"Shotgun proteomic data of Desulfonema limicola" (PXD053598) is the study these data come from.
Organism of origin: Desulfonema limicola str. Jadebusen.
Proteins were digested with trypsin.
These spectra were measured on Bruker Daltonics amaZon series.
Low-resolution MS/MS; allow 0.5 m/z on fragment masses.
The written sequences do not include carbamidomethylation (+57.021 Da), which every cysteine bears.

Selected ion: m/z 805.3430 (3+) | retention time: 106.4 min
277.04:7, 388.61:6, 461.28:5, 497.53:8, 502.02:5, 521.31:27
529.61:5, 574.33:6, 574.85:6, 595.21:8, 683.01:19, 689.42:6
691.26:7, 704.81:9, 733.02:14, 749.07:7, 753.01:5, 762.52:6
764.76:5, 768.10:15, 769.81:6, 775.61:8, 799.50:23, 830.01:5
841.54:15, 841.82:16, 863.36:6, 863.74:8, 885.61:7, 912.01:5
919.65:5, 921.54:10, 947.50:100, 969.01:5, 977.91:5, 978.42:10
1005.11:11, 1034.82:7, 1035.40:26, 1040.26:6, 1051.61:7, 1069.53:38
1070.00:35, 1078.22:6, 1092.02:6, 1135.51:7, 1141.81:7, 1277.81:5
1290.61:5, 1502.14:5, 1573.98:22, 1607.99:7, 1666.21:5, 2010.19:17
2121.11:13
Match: YLEDPDFYHVSEETDIDNGR - 0.99
Formula: C105H148N26O40
Calculated mass: 2413.0346 Da
Precursor mass error: -11.4 ppm
Bonds covered: 12 of 19
Source protein: CO-methylating acetyl-CoA synthase (cdhC, A0A975B8J2)
Neutral mass: 2413.007 Da
Residues whose order the peaks leave open: Y1-L2, P5-D6, Y8-V10, S11-E12, E13-T14, G19-R20
Fragment assignments: 947.50 (y16 2+); 1069.53 (y18 2+); 521.31 (b4); 1035.40 (b17 2+); 799.50 (precursor-H2O 3+); 841.82 (y14 2+); 768.10 (y13 2+); 733.02 (b6); 1005.11 (y17 2+); 863.74 (b14 2+); 1135.51 (y10); 277.04 (b2); 689.42 (y6); 1092.02 (b18 2+); 574.33 (y5); 977.91 (b16 2+); 919.65 (y8); 461.28 (y4); 912.01 (b15-H2O 2+)